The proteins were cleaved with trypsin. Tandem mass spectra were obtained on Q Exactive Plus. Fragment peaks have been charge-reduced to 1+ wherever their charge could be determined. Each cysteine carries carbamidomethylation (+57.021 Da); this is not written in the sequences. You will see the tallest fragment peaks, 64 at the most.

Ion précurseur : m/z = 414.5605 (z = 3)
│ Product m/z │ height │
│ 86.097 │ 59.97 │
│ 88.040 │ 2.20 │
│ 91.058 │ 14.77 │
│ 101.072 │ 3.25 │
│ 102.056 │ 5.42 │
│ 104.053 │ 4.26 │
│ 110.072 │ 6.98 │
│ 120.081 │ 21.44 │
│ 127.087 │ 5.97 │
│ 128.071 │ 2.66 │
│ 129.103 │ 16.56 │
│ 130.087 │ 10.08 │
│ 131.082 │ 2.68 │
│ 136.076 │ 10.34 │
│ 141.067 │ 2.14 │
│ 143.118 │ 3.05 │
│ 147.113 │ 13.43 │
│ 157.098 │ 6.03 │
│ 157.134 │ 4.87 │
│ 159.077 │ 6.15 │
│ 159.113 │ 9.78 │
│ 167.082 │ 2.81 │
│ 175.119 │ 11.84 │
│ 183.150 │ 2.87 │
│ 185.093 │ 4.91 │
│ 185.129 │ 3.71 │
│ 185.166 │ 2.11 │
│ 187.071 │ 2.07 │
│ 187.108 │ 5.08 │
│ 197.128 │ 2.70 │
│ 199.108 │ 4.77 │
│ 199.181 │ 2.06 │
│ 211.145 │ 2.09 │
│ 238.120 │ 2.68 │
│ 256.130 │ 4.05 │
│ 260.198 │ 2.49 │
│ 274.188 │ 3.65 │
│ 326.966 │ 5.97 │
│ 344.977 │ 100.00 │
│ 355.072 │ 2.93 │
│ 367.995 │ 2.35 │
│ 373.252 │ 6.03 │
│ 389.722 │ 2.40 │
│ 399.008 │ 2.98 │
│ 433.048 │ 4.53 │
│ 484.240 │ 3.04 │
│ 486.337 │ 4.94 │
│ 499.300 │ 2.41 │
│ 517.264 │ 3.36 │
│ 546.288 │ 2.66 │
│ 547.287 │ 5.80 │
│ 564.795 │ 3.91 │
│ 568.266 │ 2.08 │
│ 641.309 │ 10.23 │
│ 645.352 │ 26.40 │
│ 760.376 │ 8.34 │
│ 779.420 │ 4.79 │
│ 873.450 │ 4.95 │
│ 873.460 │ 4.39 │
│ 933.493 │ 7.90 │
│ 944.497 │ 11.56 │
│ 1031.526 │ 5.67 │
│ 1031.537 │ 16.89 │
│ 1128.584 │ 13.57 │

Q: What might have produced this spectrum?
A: LPSALDNRPMK
P(correct): 0.99
Also possible: none

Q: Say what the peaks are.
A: 147.113: y1 | 645.352: y5 | 760.376: y6 | 873.460: y7 | 944.497: y8 | 1031.526: y9 | 1128.584: y10 | 564.795: y10++ | 211.145: b2 | 129.103: y1-H2O | 130.087: y1-NH3 | 183.150: a2 | 238.120: int. PSA-H2O | 256.130: int. PSA | 484.240: int. PSALD | 86.097: imm L/I | 88.040: imm D | 104.053: imm M

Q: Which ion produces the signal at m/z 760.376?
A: Ion y6 is the peak at m/z 760.376: the last 6 residues (DNRPMK), charge 1+.

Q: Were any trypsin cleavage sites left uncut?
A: No, none.

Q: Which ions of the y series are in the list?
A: y1, y5, y6, y7, y8, y9 and y10.